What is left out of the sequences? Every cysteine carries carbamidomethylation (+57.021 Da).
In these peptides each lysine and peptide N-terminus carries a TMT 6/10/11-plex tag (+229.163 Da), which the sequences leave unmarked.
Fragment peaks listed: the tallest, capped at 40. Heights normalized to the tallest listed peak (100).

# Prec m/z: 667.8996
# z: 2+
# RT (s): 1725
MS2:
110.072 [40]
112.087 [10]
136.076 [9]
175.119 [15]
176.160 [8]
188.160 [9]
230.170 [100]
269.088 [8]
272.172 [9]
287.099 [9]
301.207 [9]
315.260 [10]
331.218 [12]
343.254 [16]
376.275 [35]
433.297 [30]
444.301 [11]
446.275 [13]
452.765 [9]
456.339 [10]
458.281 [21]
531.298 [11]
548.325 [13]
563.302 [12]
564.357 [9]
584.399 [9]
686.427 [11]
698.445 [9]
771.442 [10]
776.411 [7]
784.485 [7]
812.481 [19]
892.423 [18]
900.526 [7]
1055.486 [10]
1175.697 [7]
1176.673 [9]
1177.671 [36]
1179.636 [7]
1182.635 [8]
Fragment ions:
m/z 376.28: y1 +K
m/z 564.36: y3 +TS
m/z 343.25: b1 +L
m/z 458.28: b2 +D
m/z 771.44: b5 +VVD
m/z 315.26: a1
m/z 230.17: tag ion
Peptide call: LDVVDTSK [0.95]
Modifications: only the fixed ones; Elemental formula: C53[13C]8H105N11[15N]2O19; Bond coverage: 4 of 7; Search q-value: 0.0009; Protein match: Titin (TTN, Q8WZ42); Species: Homo sapiens; Order taken from the database: V3-D5, T6-S7

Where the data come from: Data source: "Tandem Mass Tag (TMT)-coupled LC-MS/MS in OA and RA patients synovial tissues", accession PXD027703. Biological source: Homo sapiens. Experimental condition: run type: fraction series; material: synovial tissue; mixed groups: rheumatoid arthritis pools and osteoarthritis pools; extract: high pH reversed-phase peptide fraction. Protein digestion was performed with trypsin. Tandem mass spectra were obtained on Q Exactive by means of HCD fragmentation.